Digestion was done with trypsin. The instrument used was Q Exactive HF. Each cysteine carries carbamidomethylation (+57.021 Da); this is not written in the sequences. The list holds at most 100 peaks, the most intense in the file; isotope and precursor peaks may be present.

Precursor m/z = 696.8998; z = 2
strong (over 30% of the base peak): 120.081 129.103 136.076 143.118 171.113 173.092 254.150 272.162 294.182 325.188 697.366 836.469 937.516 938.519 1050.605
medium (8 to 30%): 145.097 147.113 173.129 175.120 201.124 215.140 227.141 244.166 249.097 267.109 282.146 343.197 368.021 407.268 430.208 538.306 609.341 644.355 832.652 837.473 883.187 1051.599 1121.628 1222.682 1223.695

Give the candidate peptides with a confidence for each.
1. AVTALTGGIAMLFK (0.99)

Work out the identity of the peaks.
171.113 (b2) | 937.516 (y9) | 143.118 (a2) | 129.103 (y1-H2O) | 836.469 (y8) | 254.150 (b3-H2O) | 938.519 (y9 isotope) | 325.188 (b4-H2O) | 173.092 (int(TA)) | 294.182 (y2) | 120.081 (imm F) | 272.162 (b3) | 1050.605 (y10) | 1121.628 (y11) | 837.473 (y8 isotope) | 407.268 (y3) | 343.197 (b4) | 147.113 (y1) | 145.097 (int(TA-CO)) | 1051.599 (y10 isotope) | 609.341 (y5) | 215.140 (int(LT)) | 538.306 (y4) | 1222.682 (y12) | 244.166 (a3) | 1223.695 (y12 isotope) | 201.124 (int(VT)) | 173.129 (int(VT-CO))